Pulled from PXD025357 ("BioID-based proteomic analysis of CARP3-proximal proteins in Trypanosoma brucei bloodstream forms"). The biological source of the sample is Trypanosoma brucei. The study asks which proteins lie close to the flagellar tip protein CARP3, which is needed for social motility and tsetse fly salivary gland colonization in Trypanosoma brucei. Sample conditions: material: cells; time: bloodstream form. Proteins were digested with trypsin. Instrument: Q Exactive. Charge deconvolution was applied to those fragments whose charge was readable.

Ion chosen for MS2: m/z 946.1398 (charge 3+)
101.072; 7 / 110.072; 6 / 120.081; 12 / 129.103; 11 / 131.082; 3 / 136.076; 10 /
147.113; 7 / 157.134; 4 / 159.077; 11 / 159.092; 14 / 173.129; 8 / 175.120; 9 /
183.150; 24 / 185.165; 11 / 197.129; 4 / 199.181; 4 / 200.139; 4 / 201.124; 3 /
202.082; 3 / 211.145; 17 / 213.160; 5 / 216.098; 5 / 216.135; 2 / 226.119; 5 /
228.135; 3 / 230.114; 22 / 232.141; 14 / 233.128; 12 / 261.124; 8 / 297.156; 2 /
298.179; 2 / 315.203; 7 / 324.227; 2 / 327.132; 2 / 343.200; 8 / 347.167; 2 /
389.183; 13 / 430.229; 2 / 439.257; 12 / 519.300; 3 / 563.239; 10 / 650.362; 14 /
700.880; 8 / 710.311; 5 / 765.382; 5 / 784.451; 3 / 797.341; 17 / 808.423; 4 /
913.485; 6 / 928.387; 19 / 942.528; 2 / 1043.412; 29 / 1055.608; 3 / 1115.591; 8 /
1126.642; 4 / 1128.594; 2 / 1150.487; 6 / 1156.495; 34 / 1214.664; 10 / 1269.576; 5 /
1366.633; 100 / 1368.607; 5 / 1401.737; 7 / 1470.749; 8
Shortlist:
#1 SAAISSKPLSLAESGAPILDMSFSEDGR (0.99)
Modified residues: none | Formula: C121H198N32O44S | Mass error: +0.5 ppm | Intensity explained: 65% | From protein: Poly(A) export protein, putative (Tb09.160.2360, Q38FF7) | Location: 59-86 | Taxon: Trypanosoma brucei | Stretches of unproven order: S1-A2, S6-S10, E13-A16, S24-E25
Ion assignments: 120.081 = imm. F, 131.082 = a2, 159.077 = b2, 173.129 = internal IS-CO, 175.120 = y1, 183.150 = internal PL-CO, 201.124 = internal IS, 211.145 = internal PL, 216.098 = internal SGA, 216.135 = internal SK, 226.119 = internal GAP, 230.114 = b3, 232.141 = y2, 298.179 = internal PLS, 315.203 = a4, 324.227 = internal PIL, 343.200 = b4, 347.167 = y3, 430.229 = b5, 439.257 = internal PILD, 519.300 = b11-H2O²⁺, 563.239 = y5, 710.311 = y6, 797.341 = y7, 928.387 = y8, 942.528 = b10, 1043.412 = y9, 1055.608 = b11, 1126.642 = b12, 1128.594 = b23-H2O²⁺, 1156.495 = y10, 1269.576 = y11, 1366.633 = y12